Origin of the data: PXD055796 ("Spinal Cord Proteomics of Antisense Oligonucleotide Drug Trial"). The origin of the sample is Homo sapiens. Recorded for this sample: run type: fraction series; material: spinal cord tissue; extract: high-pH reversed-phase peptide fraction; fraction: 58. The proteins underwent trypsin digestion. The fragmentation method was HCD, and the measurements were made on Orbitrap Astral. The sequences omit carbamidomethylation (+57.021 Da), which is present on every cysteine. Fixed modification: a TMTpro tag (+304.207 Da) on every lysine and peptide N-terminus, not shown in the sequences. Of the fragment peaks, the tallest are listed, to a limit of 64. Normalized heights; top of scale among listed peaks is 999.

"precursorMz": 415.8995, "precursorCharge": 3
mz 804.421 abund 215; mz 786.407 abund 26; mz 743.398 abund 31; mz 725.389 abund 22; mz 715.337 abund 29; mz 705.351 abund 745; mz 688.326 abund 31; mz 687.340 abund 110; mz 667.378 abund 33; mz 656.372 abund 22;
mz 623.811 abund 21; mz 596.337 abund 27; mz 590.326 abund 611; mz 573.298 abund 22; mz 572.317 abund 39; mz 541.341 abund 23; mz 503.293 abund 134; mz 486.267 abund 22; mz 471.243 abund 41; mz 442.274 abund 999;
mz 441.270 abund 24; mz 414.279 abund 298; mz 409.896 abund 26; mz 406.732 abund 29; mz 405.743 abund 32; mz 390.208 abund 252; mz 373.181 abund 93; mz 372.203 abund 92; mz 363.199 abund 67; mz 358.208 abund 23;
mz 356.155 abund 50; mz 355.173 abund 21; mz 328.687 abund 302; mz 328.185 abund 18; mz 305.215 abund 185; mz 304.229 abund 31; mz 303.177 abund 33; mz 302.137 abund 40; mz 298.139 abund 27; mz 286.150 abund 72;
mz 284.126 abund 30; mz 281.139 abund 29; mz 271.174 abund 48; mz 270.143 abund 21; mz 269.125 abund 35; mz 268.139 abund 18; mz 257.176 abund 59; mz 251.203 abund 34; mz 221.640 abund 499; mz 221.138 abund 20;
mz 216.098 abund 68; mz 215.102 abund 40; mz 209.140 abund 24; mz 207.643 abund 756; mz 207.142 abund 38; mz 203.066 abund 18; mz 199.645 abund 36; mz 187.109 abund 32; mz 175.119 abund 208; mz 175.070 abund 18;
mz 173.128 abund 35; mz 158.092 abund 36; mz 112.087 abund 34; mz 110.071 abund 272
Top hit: HVDSLSQR (confident, 99%)
Share of listed intensity explained: 79% | Bonds covered: 7 of 7 | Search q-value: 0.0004 | Organism: Homo sapiens | Precursor neutral mass: 1244.677 Da | Order not shown by the fragments: none
Assignments: 110.071 -> Imm-H; 112.087 -> Imm-R-17; 158.092 -> y(1)-17; 175.070 -> int DS-28; 175.119 -> y(1); 187.109 -> int VD-28; 203.066 -> int DS; 215.102 -> int VD; 216.098 -> int SQ; 221.640 -> b(1)^2; 271.174 -> b(2)^2; 286.150 -> y(2)-17; 302.137 -> int VDS; 303.177 -> y(2); 305.215 -> intact tag; 328.687 -> b(3)^2; 363.199 -> b(4)-18^2; 372.203 -> b(4)^2; 373.181 -> y(3)-17; 390.208 -> y(3); 409.896 -> p-18^3; 414.279 -> a(1); 442.274 -> b(1); 486.267 -> y(4)-17; 503.293 -> y(4); 541.341 -> b(2); 572.317 -> y(5)-18; 573.298 -> y(5)-17; 590.326 -> y(5); 656.372 -> b(3); 687.340 -> y(6)-18; 688.326 -> y(6)-17; 705.351 -> y(6); 725.389 -> b(4)-18; 743.398 -> b(4); 786.407 -> y(7)-18; 804.421 -> y(7)